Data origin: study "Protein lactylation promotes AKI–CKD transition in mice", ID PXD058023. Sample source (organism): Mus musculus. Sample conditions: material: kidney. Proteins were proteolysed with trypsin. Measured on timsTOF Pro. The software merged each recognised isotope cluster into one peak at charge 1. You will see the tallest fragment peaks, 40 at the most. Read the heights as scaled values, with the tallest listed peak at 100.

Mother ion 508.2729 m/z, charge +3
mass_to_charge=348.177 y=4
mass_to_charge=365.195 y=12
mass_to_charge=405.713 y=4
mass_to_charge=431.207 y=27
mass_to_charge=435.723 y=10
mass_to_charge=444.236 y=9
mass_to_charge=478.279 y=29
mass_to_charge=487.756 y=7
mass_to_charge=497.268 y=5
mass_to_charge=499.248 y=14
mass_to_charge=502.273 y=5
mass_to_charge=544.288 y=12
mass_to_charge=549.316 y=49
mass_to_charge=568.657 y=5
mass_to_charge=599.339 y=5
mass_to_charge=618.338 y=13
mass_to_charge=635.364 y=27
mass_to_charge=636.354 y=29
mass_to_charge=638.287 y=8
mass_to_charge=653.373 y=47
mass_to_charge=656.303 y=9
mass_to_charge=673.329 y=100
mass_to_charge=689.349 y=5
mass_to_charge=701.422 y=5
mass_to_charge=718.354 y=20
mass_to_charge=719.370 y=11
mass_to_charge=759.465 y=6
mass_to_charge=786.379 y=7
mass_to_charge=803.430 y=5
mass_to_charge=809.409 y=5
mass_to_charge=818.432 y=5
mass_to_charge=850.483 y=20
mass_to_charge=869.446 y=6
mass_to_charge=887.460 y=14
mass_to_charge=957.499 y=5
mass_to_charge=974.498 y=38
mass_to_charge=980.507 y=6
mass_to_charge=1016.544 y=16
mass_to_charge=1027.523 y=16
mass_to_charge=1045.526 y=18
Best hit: HNLLASK[+86.0368]EIHQF, fairly confident
Mods: hydroxyisobutyrylation on K7
Formula: C69H107N19O20
Precursor mass error: +1.9 ppm
Explained intensity: 66%
Cleavages seen: 7 of 11
From protein: Spectrin beta chain, non-erythrocytic 1 (Sptbn1, Q62261)
Protein's organism: Mus musculus
Measured neutral mass: 1521.797 Da
Cleavage: one end was not made by the enzyme
Residues the ladder does not order: H1-L3, H10-F12
Annotated peaks:
mass_to_charge=348.177 y=4 id=?
mass_to_charge=365.195 y=12 id=b3
mass_to_charge=405.713 y=4 id=?
mass_to_charge=431.207 y=27 id=y3
mass_to_charge=435.723 y=10 id=y6-NH3++
mass_to_charge=444.236 y=9 id=y6++
mass_to_charge=478.279 y=29 id=b4
mass_to_charge=487.756 y=7 id=y7++
mass_to_charge=497.268 y=5 id=?
mass_to_charge=499.248 y=14 id=?
mass_to_charge=502.273 y=5 id=p-H2O+++
mass_to_charge=544.288 y=12 id=y4
mass_to_charge=549.316 y=49 id=b5
mass_to_charge=568.657 y=5 id=?
mass_to_charge=599.339 y=5 id=?
mass_to_charge=618.338 y=13 id=b6-H2O
mass_to_charge=635.364 y=27 id=?
mass_to_charge=636.354 y=29 id=b6
mass_to_charge=638.287 y=8 id=?
mass_to_charge=653.373 y=47 id=?
mass_to_charge=656.303 y=9 id=y5-NH3
mass_to_charge=673.329 y=100 id=y5
mass_to_charge=689.349 y=5 id=?
mass_to_charge=701.422 y=5 id=?
mass_to_charge=718.354 y=20 id=?
mass_to_charge=719.370 y=11 id=?
mass_to_charge=759.465 y=6 id=?
mass_to_charge=786.379 y=7 id=?
mass_to_charge=803.430 y=5 id=?
mass_to_charge=809.409 y=5 id=?
mass_to_charge=818.432 y=5 id=?
mass_to_charge=850.483 y=20 id=b7
mass_to_charge=869.446 y=6 id=y6-H2O
mass_to_charge=887.460 y=14 id=y6
mass_to_charge=957.499 y=5 id=?
mass_to_charge=974.498 y=38 id=y7
mass_to_charge=980.507 y=6 id=?
mass_to_charge=1016.544 y=16 id=?
mass_to_charge=1027.523 y=16 id=y8-H2O
mass_to_charge=1045.526 y=18 id=y8